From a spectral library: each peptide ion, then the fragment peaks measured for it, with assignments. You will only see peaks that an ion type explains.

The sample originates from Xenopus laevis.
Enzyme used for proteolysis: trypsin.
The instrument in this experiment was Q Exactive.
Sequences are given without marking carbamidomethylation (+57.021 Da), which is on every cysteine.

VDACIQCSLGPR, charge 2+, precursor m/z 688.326
133.042,33 immonium C(cam)
175.119,14 y1
187.108,11 a2
215.102,100 b2
272.172,18 y2
286.139,34 b3
312.165,14 y3-NH3
329.193,50 y3
347.103,17 int DAC
442.276,13 y4
446.170,10 b4
529.307,37 y5
800.364,17 y7-NH3
817.400,97 y7
930.473,41 y8
How sure: 99%